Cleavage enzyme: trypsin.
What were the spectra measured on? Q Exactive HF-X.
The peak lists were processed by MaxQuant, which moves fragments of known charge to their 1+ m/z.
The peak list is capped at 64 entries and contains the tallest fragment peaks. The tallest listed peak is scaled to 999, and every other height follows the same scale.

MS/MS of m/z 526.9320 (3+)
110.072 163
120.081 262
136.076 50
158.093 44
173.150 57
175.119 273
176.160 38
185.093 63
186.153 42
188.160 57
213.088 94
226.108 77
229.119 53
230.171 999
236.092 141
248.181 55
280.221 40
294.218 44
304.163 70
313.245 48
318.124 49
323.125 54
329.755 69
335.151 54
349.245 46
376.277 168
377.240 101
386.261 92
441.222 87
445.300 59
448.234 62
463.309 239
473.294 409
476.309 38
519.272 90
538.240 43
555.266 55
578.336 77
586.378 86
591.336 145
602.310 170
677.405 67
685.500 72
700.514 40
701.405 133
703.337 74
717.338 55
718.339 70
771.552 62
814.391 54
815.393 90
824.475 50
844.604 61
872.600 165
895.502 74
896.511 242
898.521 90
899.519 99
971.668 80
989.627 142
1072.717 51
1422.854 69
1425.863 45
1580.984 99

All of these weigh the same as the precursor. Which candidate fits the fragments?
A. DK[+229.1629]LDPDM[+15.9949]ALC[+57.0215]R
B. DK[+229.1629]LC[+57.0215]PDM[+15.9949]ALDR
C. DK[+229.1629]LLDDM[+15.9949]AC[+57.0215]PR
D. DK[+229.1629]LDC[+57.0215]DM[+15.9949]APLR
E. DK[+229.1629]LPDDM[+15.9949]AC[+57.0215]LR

Best fit: A
The counts of b and y ions that match are 7 for A, 3 for B, 3 for C, 4 for D and 5 for E.

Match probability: 98%
Ion assignments: 158.09 -> y1-NH3 | 175.12 -> y1 | 230.17 -> cleaved tag | 318.12 -> y2-NH3 | 335.15 -> y2 | 445.30 -> a2 | 448.23 -> y3 | 473.29 -> b2 | 519.27 -> y4 | 586.38 -> b3 | 602.31 -> y5-CH4SO | 701.41 -> b4 | 717.34 -> y6-CH4SO | 814.39 -> y7-CH4SO